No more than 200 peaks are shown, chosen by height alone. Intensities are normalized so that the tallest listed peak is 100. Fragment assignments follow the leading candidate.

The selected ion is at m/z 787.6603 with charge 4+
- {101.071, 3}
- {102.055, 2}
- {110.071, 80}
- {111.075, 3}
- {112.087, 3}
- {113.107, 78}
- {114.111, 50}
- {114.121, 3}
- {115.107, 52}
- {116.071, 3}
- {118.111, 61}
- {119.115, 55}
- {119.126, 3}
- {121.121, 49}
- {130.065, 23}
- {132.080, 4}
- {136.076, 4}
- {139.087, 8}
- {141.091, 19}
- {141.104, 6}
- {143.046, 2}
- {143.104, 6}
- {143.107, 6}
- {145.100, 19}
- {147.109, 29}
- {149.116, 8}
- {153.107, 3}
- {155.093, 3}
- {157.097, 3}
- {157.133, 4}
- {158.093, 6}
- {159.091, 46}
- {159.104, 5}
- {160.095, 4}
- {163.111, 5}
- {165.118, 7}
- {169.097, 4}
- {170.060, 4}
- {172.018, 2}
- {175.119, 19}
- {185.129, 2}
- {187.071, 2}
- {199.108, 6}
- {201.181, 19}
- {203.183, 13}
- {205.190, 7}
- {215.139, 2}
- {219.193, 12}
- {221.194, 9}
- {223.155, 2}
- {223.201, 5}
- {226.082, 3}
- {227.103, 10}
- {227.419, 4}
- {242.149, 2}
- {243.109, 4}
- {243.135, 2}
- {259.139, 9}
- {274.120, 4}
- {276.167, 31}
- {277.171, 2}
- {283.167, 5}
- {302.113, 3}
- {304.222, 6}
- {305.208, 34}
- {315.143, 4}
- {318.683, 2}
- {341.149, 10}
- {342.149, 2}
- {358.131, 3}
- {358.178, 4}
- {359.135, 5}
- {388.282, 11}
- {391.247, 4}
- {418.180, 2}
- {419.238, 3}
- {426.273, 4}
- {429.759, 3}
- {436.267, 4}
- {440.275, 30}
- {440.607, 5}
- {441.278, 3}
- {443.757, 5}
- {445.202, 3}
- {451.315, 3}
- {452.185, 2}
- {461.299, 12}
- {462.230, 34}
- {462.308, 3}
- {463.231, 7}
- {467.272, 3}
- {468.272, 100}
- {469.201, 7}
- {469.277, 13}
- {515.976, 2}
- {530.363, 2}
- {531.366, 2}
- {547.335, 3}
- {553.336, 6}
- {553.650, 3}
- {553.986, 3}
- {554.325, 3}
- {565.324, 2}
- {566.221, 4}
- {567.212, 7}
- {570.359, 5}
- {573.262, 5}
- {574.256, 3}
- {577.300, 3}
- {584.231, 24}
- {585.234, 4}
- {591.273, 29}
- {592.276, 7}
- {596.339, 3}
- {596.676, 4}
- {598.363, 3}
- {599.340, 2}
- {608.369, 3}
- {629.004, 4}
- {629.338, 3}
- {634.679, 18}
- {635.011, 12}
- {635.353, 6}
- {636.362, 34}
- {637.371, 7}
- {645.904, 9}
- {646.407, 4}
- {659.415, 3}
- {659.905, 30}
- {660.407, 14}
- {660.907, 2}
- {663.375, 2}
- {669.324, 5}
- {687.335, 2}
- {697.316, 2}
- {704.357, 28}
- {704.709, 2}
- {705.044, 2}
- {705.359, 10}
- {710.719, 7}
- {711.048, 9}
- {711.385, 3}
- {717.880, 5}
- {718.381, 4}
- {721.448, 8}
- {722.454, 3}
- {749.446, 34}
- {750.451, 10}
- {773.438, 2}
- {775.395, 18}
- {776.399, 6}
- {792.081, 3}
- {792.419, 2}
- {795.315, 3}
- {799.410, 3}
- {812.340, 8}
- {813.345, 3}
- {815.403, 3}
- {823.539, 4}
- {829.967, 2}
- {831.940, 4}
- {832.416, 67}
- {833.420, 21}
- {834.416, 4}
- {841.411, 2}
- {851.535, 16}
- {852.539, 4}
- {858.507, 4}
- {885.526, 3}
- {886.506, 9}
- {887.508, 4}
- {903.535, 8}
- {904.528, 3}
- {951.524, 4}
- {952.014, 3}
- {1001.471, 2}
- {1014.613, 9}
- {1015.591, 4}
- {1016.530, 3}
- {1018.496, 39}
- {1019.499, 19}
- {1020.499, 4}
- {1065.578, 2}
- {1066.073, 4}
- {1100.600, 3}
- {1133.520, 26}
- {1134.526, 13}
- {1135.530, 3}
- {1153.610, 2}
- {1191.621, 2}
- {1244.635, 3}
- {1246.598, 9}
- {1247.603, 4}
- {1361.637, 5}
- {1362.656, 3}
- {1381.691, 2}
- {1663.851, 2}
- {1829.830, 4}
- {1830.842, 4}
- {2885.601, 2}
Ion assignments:
- y1 +R, 175.119
- y2 +T, 276.167
- y4 +GE, 462.230
- y5 +E, 591.273
- y6 +L, 704.357
- y7 +A, 775.395
- y8 +G, 832.416
- y9 +W, 1018.496
- y10 +D, 1133.520
- y11 +I, 1246.598
- y12 +D, 1361.637
- y16, 1829.830
- b1 +[iTRAQ8plex]-Y, 468.272
- b2 +P, 565.324
- b3 +A, 636.362
- b4 +L, 749.446
- b5 +H, 886.506
- b5²⁺, 443.757
- b6²⁺ +K[iTRAQ8plex], 659.905
- b6³⁺, 440.275
- b9³⁺ +PEN, 553.650
- b10³⁺ +Q, 596.339
- b11²⁺ +D, 951.524
- b11³⁺, 634.679
- b13²⁺ +ID, 1065.578
- b13³⁺, 710.719
- y1-NH3, 158.093
- y2-NH3, 259.139
- y4-NH3, 445.202
- y5-H2O, 573.262
- y6-NH3, 687.335
- y9-NH3, 1001.471
- a3, 608.369
- int. PA-CO, 141.104
- int. AL-CO, 157.133
- int. PA, 169.097
- int. AL, 185.129
- int. EG, 187.071
- int. PE-CO, 199.108
- int. LE-CO, 215.139
- int. PE, 227.103
- int. GAL, 242.149
- int. NQ, 243.109
- int. LE, 243.135
- int. DW-CO, 274.120
- int. DW, 302.113
- int. WGA, 315.143
- int. DWG, 359.135
- int. PALH, 419.238
- int. PENQ, 469.201
- int. K[iTRAQ8plex]P, 530.363
- int. PENQD, 584.231
- int. PENQDI, 697.316
- int. PALHK[iTRAQ8plex], 851.535
- Q immonium, 101.071
- E immonium, 102.055
- H immonium, 110.071
- R-NH3 immonium, 112.087
- Y immonium, 136.076
- W immonium, 159.091
- reporter ion, 113.107
- reporter ion, 114.111
- reporter ion, 114.121
- reporter ion, 115.107
- reporter ion, 118.111
- reporter ion, 119.115
- reporter ion, 121.121
- H immonium iso1, 111.075
- W immonium iso1, 160.095
- y2 iso1, 277.171
- b6³⁺ iso1, 440.607
- y4 iso1, 463.231
- b1 iso1, 469.277
- b9³⁺ iso1, 553.986
- b9³⁺ iso2, 554.325
- int. PENQD iso1, 585.234
- y5 iso1, 592.276
- b10³⁺ iso1, 596.676
- b11³⁺ iso1, 635.011
- b3 iso1, 637.371
- b6²⁺ iso1, 660.407
- b6²⁺ iso2, 660.907
- y6 iso1, 705.359
- b13³⁺ iso1, 711.048
- b13³⁺ iso2, 711.385
- b4 iso1, 750.451
- y7 iso1, 776.399
- y8 iso1, 833.420
- y8 iso2, 834.416
- int. PALHK[iTRAQ8plex] iso1, 852.539
- b5 iso1, 887.508
- y9 iso1, 1019.499
- y9 iso2, 1020.499
- b13²⁺ iso1, 1066.073
- y10 iso1, 1134.526
- y10 iso2, 1135.530
- y11 iso1, 1247.603
- y16 iso1, 1830.842
Putative IDs:
1) [iTRAQ8plex]-YPALHK[iTRAQ8plex]PENQDIDWGALEGETR - very high
Mods: an iTRAQ 8-plex tag on the N-terminus and an iTRAQ 8-plex tag on K6
Chemical formula: C126[13C]14H215N37[15N]2O43
Backbone bonds with an ion: 18 of 21
Order taken from the database: P7-N9, G19-E20

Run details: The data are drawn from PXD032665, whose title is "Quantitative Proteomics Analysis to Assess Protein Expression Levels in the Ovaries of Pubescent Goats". Sample: Capra hircus. Sample conditions: strain: Anhui white goat; material: ovary; itraq mix: prepubertal and pubertal ovaries. The digest was prepared with trypsin. Instrument of acquisition: Q Exactive HF.